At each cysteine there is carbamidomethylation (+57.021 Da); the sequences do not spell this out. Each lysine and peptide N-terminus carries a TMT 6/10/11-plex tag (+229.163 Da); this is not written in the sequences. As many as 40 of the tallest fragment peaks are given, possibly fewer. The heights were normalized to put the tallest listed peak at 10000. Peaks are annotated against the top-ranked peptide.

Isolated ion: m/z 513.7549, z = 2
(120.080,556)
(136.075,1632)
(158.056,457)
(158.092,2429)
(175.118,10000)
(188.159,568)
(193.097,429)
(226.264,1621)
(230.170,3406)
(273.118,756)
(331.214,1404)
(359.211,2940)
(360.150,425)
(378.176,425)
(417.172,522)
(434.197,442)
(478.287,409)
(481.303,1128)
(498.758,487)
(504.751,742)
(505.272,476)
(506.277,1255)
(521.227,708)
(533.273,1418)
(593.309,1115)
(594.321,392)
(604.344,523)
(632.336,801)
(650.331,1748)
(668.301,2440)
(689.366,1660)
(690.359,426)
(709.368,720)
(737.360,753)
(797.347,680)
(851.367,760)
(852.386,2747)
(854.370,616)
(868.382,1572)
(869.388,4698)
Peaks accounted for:
y1 +R	175.12
y4 +GSD	434.20
y5 +S	521.23
y6 +F	668.30
b1 +E	359.21
b2 +F	506.28
b3 +S	593.31
b4 +G	650.33
b5 +S	737.36
b6 +D	852.39
y1-NH3	158.09
y2-NH3	273.12
y3-NH3	360.15
y4-NH3	417.17
a1	331.21
a2	478.29
a5	709.37
p-H2O++	504.75
imm(F)	120.08
whole tag	230.17
Peptide call: EFSGSDR
Match confidence: near certain
Modifications: only the fixed ones
Formula: C40[13C]4H68N11[15N]O16
Calculated mass: 1025.4981 Da
Precursor error: -2.8 ppm
Order taken from the database: none

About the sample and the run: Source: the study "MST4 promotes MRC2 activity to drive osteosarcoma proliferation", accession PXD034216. Sample organism: Homo sapiens. The sample: strain: SaOS-2; material: osteosarcoma cells; tmt mix: MST4 overexpression and empty vector control, three replicates each. Digest: trypsin. Spectra were recorded on Orbitrap Fusion using HCD fragmentation.